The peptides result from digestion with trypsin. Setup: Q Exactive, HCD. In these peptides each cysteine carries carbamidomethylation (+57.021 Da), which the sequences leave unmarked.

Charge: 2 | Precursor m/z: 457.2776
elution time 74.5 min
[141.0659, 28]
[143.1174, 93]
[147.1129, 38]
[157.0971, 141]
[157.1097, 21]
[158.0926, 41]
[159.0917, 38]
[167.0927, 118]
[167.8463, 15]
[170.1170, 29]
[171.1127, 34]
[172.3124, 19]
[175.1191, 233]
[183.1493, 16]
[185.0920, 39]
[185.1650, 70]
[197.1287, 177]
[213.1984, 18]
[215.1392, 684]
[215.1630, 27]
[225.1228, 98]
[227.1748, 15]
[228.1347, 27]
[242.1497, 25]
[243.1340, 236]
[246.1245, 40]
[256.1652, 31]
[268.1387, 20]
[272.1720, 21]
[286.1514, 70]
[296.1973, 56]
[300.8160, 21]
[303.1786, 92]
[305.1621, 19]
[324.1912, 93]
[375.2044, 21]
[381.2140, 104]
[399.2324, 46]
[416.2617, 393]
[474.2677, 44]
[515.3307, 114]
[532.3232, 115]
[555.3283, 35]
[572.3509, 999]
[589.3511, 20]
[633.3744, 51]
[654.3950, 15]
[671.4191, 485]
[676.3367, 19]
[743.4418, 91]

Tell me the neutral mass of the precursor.
912.541 Da, i.e. (m/z − 1.00728) × 2.

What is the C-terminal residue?
Arginine, written R.

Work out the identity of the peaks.
y1+ at 175.1191 | y2+ at 303.1786 | y3+ at 416.2617 | y4+ at 515.3307 | y5+ at 572.3509 | y6+ at 671.4191 | b2+ at 243.1340 | y1-H2O+ at 157.1097 | y1-NH3+ at 158.0926 | y2-NH3+ at 286.1514 | y3-NH3+ at 399.2324 | y5-NH3+ at 555.3283 | y6-NH3+ at 654.3950 | b2-H2O+ at 225.1228 | b3-H2O+ at 324.1912 | b4-H2O+ at 381.2140 | a2+ at 215.1392 | VG internal at 157.0971 | LQ internal at 242.1497 | VGV internal at 256.1652

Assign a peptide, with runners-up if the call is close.
ELVGVLQR - confident, 99%

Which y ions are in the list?
y1, y2, y3, y4, y5 and y6.

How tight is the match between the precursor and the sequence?
The calculated value is m/z 457.2769, and the resulting error is +1.5 ppm.

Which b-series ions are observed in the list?
b2.